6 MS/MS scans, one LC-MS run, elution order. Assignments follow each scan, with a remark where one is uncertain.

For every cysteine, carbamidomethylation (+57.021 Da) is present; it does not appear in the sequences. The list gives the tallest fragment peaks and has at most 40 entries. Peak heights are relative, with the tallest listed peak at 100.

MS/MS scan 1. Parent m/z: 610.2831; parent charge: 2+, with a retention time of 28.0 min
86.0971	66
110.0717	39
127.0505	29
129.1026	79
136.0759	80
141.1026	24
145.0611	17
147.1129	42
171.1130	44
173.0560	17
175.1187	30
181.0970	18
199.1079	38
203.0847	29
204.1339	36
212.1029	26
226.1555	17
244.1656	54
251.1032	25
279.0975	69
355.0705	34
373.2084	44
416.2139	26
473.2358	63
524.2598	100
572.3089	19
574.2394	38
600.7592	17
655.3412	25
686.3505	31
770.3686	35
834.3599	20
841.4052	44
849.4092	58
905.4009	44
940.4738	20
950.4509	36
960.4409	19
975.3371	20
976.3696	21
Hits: unassigned

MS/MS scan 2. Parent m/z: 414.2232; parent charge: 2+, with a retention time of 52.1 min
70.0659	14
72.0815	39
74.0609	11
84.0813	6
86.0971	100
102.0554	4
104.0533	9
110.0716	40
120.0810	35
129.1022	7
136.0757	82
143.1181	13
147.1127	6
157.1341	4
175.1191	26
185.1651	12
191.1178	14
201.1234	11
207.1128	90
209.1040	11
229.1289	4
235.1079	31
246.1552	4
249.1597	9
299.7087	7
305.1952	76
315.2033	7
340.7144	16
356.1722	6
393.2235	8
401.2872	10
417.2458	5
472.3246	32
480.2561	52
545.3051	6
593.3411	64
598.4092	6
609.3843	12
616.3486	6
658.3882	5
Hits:
1. AYLSFAR (90%)
Ion assignments: 86.10 = L/I immonium | 120.08 = F immonium | 136.08 = Y immonium | 175.12 = y1+ | 201.12 = LS internal | 207.11 = a2+ | 229.13 = y2-NH3+ | 235.11 = b2+ | 246.16 = y2+ | 393.22 = y3+ | 480.26 = y4+ | 593.34 = y5+

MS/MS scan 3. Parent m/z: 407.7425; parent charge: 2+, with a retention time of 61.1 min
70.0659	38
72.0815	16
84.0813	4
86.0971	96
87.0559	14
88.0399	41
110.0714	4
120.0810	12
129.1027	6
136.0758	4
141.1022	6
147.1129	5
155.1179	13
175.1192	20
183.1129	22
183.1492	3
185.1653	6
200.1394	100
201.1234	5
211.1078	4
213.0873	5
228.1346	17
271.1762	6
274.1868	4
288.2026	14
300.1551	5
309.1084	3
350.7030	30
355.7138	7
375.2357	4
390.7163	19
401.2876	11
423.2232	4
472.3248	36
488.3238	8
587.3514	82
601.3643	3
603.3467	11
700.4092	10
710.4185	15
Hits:
1. NLDALLR (90%)
Ion assignments: 86.10 = L/I immonium | 87.06 = a1+ | 88.04 = D immonium | 175.12 = y1+ | 200.14 = a2+ | 211.11 = b2-NH3+ | 228.13 = b2+ | 271.18 = y2-NH3+ | 288.20 = y2+ | 300.16 = LDA internal | 401.29 = y3+ | 472.32 = y4+ | 587.35 = y5+

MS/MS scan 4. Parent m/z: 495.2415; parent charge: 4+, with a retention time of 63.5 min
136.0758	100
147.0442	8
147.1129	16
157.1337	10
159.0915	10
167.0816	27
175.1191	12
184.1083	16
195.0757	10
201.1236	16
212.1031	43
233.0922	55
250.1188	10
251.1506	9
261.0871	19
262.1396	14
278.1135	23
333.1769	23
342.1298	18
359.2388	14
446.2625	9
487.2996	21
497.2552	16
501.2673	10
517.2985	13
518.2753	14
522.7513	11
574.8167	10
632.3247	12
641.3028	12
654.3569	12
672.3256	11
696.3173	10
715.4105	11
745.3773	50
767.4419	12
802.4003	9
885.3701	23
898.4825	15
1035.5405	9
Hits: unknown

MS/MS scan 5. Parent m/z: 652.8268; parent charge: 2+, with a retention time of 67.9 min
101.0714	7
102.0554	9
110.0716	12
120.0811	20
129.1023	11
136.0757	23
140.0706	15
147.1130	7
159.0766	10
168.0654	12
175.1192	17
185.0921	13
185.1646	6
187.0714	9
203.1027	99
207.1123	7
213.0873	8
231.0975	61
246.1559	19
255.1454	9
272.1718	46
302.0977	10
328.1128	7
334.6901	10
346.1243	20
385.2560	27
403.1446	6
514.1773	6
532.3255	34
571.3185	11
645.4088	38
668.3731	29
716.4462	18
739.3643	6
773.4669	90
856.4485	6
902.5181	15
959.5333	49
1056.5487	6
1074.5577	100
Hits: unassigned

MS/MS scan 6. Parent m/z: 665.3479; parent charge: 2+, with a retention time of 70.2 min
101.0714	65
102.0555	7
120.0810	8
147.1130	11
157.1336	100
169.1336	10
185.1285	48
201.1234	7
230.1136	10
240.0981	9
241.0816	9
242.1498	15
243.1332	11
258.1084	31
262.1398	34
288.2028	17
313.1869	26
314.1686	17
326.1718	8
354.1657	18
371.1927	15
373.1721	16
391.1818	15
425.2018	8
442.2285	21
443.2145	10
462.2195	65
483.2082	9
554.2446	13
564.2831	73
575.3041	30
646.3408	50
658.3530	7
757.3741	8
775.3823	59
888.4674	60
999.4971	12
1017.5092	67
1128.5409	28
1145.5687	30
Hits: not identified

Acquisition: Species of origin: Methylocystis hydrogenophila. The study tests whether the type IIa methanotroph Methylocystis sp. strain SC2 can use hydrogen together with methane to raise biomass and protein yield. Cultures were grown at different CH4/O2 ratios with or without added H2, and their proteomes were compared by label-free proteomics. Sample conditions: strain: SC2; material: cells. Digestion: trypsin. What were the spectra measured on? Q Exactive.